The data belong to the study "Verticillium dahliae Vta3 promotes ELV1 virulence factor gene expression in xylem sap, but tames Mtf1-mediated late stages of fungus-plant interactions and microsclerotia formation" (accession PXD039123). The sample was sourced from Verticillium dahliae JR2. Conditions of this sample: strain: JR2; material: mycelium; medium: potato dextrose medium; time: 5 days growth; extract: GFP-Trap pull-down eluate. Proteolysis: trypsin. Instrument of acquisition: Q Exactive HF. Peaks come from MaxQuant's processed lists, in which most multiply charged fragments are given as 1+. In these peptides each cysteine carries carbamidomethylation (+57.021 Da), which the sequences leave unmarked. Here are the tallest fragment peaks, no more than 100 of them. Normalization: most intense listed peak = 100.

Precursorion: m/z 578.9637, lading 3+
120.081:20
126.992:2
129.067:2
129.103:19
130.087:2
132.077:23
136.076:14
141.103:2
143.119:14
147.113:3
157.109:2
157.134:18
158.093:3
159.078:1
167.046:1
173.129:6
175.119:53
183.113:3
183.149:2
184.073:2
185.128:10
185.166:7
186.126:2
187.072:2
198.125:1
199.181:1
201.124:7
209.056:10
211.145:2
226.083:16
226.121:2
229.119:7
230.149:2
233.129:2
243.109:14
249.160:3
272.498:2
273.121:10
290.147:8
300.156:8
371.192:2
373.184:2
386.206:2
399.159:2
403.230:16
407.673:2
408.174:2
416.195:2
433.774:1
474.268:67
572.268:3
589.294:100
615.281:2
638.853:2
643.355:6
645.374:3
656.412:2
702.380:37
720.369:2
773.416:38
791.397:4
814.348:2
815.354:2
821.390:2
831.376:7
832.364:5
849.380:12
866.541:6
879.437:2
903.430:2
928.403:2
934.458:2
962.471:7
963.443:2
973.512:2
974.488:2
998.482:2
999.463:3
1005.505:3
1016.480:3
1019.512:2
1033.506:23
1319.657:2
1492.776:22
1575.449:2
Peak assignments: y1 +R (175.119) | y2 +D (290.147) | y3 +I (403.230) | y4 +A (474.268) | y5 +D (589.294) | y6 +I (702.380) | y7 +A (773.416) | y11++ (638.853) | y13 +TD (1492.776) | b2 +NQ (243.109) | b5 +TDR (615.281) | b7 +FS (849.380) | b8 +L (962.471) | b9 +A (1033.506) | y1-H2O (157.109) | y1-NH3 (158.093) | y2-NH3 (273.121) | y3-NH3 (386.206) | y5-NH3 (572.268) | b2-NH3 (226.083) | b7-H2O (831.376) | b7-NH3 (832.364) | b7-H2O++ (416.195) | b9-NH3 (1016.480) | a7 (821.390) | a9 (1005.505) | internal-LA-CO (157.134) | internal-DA-CO (159.078) | internal-SL-CO (173.129) | internal-SL-H2O (183.113) | internal-LA (185.128) | internal-DA (187.072) | internal-SL (201.124) | internal-ID (229.119) | internal-AID (300.156) | internal-AIDA (371.192) | internal-TDR (373.184) | imm(F) (120.081)
Best candidate: NQTDRFSLAIDAIDR, almost certain
Modifications: none
Calculated monoisotopic mass: 1733.8697 Da
Species: Verticillium dahliae
Observed mass: 1733.869 Da